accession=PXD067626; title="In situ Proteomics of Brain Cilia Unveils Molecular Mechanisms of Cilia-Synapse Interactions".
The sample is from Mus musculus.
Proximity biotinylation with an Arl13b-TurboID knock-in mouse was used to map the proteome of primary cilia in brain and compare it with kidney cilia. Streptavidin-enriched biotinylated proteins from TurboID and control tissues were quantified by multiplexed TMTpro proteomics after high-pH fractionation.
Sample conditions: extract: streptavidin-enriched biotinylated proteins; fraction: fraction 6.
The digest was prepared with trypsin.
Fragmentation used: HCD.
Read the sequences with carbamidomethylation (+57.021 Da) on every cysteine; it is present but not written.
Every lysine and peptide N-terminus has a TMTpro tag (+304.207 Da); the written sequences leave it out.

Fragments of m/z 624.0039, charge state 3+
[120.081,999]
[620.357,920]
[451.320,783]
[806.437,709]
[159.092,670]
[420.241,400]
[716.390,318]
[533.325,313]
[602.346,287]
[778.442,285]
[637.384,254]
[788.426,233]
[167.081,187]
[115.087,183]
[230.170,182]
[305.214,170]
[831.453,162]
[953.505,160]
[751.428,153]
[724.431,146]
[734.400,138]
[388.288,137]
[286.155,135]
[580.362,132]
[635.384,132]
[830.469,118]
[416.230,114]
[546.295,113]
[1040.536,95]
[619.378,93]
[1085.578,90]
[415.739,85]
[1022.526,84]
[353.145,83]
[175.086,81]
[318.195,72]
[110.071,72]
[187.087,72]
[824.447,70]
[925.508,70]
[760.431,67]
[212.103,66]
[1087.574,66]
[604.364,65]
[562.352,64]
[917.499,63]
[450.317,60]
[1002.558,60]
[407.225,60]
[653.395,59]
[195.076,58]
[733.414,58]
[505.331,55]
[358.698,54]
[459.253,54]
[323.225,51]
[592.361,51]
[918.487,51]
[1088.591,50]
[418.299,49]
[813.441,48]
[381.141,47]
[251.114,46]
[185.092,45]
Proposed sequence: none found
Precursor neutral mass: 1868.990 Da